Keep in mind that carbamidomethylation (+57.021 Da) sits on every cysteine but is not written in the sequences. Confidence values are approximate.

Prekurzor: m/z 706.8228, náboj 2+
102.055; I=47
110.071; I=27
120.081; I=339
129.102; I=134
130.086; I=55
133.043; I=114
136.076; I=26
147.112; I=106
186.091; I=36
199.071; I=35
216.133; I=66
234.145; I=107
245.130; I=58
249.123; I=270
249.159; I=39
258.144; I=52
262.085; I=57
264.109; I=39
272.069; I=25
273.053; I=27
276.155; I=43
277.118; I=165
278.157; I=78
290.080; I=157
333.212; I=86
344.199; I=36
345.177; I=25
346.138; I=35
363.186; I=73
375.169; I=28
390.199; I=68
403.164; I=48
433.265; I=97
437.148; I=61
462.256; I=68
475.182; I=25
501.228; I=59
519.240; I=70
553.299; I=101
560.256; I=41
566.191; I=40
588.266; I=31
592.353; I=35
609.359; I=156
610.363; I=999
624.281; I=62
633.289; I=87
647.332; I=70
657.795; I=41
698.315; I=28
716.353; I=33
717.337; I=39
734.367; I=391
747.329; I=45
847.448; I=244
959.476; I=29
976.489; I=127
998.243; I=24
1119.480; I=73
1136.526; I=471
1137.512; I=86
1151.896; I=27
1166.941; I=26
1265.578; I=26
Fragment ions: 147.112 is y_1, 276.155 is y_2, 390.199 is y_3, 519.240 is y_4, 647.332 is y_5, 734.367 is y_6, 847.448 is y_7, 976.489 is y_8, 1136.526 is y_9, 1265.578 is y_10, 633.289 is y_10(2+), 277.118 is b_2, 437.148 is b_3, 566.191 is b_4, 129.102 is y_1-H2O, 130.086 is y_1-NH3, 258.144 is y_2-H2O, 501.228 is y_4-H2O, 716.353 is y_6-H2O, 717.337 is y_6-NH3, 959.476 is y_8-NH3, 560.256 is y_9-NH3(2+), 624.281 is y_10-H2O(2+), 1119.480 is b_9-H2O, 249.123 is a_2, 698.315 is precursor-NH3(2+), 216.133 is int. SK, 262.085 is int. EC-CO, 272.069 is int. EC-H2O, 290.080 is int. EC, 345.177 is int. SKE, 403.164 is int. CEI, 102.055 is E immonium, 120.081 is F immonium, 133.043 is C(cam) immonium
What it could be: {"FECEISKENEK": "99%"}
Modifications: only the fixed ones
Molecular formula: C59H93N15O23S
Calculated monoisotopic mass: 1411.6289 Da
Bonds covered: 10 of 10
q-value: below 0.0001
Protein match: Titin (Ttn, A2ASS6)
Residues: 14182-14192
Neutral mass: 1411.631 Da
Order not fixed by the main ion series: none

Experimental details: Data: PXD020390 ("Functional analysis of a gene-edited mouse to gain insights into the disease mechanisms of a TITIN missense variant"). The sample was taken from Mus musculus. The sample: material: heart. The proteins had been digested by trypsin. MS/MS acquired on Q Exactive.